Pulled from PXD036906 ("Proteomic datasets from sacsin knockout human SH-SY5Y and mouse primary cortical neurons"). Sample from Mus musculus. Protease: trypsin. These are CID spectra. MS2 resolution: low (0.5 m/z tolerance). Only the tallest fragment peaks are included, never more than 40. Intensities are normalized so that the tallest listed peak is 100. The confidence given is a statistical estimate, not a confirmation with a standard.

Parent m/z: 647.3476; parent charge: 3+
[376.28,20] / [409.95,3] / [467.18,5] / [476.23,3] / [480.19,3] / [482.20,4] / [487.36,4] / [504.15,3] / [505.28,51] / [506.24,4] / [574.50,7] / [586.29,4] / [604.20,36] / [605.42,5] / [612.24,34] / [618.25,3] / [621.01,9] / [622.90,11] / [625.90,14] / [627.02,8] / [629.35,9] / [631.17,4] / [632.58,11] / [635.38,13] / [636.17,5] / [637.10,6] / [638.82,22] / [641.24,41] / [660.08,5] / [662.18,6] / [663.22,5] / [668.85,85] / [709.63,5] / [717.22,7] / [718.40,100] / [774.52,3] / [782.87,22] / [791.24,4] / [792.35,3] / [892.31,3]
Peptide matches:
#1 [TMT6plex]-AVGNC[Carbamidomethyl]SYNQLVEK[TMT6plex] 99%
Calculated monoisotopic mass: 1939.0239 Da
Precursor mass error: -1.5 ppm
Matched intensity: 68%
Bonds covered: 5 of 12
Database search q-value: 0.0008
Protein match: Ubiquitin carboxyl-terminal hydrolase MINDY-2 (Mindy2, Q6PDI6)
Taxon: Mus musculus
Precursor neutral mass: 1939.021 Da
Fragment annotation:
ion	m/z
y1	376.28
y2	505.28
y3	604.20
y6++	480.19
b9++	612.24
b10++	668.85
b11++	718.40
b12++	782.87
y3-H2O	586.29
precursor-H2O+++	641.24
y2 iso1	506.24